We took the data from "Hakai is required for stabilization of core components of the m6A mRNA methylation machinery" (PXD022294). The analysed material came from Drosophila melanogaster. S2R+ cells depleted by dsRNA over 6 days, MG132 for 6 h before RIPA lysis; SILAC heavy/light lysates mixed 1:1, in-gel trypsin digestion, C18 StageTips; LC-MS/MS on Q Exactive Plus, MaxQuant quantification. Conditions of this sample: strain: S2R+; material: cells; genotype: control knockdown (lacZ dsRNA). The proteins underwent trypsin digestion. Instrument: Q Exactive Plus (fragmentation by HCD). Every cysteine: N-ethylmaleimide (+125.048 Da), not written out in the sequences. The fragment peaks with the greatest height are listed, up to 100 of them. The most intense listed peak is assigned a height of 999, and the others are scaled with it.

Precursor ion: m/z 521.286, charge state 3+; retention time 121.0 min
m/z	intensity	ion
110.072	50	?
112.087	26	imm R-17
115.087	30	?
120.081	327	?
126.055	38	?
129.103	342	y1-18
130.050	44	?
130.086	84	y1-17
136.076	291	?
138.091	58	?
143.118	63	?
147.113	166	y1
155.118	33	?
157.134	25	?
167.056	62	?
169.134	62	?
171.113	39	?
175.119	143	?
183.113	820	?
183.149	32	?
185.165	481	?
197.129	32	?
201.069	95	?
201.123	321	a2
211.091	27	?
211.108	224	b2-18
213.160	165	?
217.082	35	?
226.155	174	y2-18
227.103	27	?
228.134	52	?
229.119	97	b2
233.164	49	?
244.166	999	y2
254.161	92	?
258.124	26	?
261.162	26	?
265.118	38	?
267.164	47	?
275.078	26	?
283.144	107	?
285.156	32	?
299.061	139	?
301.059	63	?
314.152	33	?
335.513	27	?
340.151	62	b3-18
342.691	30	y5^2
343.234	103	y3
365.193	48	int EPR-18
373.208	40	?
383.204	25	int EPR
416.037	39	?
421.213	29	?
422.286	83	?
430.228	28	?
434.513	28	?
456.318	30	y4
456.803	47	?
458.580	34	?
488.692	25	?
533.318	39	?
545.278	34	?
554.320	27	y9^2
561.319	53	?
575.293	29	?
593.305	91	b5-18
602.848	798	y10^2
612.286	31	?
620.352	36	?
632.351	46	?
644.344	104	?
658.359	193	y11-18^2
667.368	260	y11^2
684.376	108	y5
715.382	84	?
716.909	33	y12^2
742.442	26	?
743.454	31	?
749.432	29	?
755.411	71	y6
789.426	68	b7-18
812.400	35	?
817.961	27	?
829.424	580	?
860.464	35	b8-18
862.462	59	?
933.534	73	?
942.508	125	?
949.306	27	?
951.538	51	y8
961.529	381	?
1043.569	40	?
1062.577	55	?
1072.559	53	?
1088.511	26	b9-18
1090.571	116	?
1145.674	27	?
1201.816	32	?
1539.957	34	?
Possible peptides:
  EVEPRPVACIVPK - 99%
Modifications: only the fixed ones
Intensity explained: 42%
Protein's organism: Drosophila melanogaster
Likely co-fragmented peptide: VLNAVCGLK/2 at m/z 521.29, with 213.160 = b2, 545.278 = y4, 644.344 = y5, 715.382 = y6, 829.424 = y7, 942.508 = y8